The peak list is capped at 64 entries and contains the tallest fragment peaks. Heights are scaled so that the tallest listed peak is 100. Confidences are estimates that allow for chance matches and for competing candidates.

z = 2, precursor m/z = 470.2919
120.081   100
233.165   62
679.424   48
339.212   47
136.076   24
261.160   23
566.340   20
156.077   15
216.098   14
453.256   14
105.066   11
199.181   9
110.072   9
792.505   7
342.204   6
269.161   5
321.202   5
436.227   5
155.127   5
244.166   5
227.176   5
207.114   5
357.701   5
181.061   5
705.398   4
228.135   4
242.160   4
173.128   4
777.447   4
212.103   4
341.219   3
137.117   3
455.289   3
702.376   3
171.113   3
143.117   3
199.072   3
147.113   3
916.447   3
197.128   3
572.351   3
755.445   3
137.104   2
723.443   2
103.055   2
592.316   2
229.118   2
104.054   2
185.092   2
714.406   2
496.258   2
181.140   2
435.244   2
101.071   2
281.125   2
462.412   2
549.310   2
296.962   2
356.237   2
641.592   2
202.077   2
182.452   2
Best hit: FLILNPSK[Label:13C(6)15N(2)]
Probability: 0.99
Other contenders: none
Modified residues: a heavy SILAC label on K8
Molecular formula: C39[13C]6H74N8[15N]2O11
Precursor mass error: +1.3 ppm
Cleavages seen: 7 of 7
Protein: Serine/threonine-protein kinase MARK2 (MARK2, Q7KZI7)
Neutral mass: 938.569 Da
Order not fixed by the main ion series: none
Peak assignments: 120.081 (Imm-F); 137.117 (y1-H2O); 155.127 (y1); 185.092 (int. PS); 199.181 (int. LI-CO); 212.103 (int. NP); 227.176 (int. LI); 228.135 (int. LN); 233.165 (a2); 242.160 (y2); 261.160 (b2); 321.202 (y3-H2O); 339.212 (y3); 341.219 (int. ILN); 356.237 (b3-H2O); 435.244 (y4-H2O); 436.227 (y4-NH3); 453.256 (y4); 549.310 (y5-NH3); 566.340 (y5); 679.424 (y6); 792.505 (y7)

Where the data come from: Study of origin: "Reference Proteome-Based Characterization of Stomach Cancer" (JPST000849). Sample source (organism): Homo sapiens. The sample: strain: SNU-1; material: cells; health: stomach cancer; fraction: fraction 7. Protein digestion was performed with trypsin. The mass spectrometer used was Q Exactive, with HCD as the fragmentation method.